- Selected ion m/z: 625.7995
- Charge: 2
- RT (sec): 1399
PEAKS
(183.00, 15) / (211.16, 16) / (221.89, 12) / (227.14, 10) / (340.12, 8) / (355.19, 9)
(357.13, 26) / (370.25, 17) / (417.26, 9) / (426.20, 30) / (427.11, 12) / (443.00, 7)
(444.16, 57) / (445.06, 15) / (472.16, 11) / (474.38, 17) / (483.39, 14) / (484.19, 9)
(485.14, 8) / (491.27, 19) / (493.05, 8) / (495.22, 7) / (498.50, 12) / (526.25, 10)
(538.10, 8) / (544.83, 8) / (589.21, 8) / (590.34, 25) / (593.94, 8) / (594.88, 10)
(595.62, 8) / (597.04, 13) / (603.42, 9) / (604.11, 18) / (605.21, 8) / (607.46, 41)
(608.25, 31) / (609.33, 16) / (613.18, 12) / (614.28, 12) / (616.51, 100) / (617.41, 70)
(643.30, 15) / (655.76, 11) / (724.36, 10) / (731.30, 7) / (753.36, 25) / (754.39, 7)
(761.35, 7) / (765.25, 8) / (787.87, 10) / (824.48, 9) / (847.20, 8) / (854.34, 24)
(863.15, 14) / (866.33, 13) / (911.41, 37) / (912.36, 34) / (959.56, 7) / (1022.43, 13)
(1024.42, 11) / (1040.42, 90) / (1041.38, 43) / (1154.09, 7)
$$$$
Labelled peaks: 491.27 -> y4, 753.36 -> y6, 911.41 -> y8, 1024.42 -> y9, 227.14 -> b2, 340.12 -> b3, 613.18 -> b6, 959.56 -> b9-17, 616.51 -> prec-18^2+, 754.39 -> y6 M+1
Interpretation: [Gln->pyro-Glu]-QDLTGDFESKK (95%)
PTMs: cyclisation to pyroglutamate on the N-terminus
Elemental formula: C54H83N13O21
Precursor error: +1.4 ppm
Matched intensity: 20%
Bond coverage: 5 of 10
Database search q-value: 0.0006
Protein: TBC1 domain family member 31 (TBC1D31, Q96DN5)
Order not shown by the fragments: Q1-D2, T4-G5, E8-K11

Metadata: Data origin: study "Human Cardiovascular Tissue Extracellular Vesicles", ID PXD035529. The enzyme used for digestion was trypsin. Fragmentation: CID; instrument: Orbitrap Fusion Lumos. MS2 resolution: low (0.5 m/z tolerance).